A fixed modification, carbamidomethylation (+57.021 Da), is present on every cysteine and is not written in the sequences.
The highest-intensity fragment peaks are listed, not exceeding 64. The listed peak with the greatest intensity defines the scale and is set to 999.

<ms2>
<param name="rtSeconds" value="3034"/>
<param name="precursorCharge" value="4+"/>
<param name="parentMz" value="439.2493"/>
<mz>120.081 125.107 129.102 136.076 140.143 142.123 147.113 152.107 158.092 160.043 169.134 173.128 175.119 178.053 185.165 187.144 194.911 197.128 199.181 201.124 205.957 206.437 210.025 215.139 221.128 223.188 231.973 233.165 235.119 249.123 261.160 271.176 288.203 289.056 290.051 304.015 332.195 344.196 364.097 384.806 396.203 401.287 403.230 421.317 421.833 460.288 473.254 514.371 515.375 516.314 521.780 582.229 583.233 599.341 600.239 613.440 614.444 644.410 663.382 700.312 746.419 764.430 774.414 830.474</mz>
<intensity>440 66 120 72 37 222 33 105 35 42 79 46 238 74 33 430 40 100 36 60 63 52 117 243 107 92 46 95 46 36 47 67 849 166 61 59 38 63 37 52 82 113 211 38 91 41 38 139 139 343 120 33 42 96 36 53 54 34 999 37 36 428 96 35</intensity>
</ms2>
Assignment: KLELDIPDDAKDLIR
Reliability: 0.99
Mods: none | Theoretical neutral mass: 1752.9622 Da | Mass error: +3.4 ppm | Bonds covered: 9 of 14 | Protein's organism: Homo sapiens | Residues the ladder does not order: K1-D5, D9-A10
Explained peaks: y1-NH3 (158.092), y1 (175.119), y2-NH3 (271.176), y2 (288.203), y3 (401.287), y8++ (473.254), y4 (516.314), y9++ (521.780), b5 (599.341), y5 (644.410), y7 (830.474)

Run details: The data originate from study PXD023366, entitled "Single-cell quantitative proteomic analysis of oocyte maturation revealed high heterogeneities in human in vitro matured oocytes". Source species: Homo sapiens. Conditions of this sample: material: oocyte (single cell); time: metaphase II; treatment: in vivo maturation. Protease used: trypsin. Note that the data were acquired on Q Exactive HF with HCD fragmentation.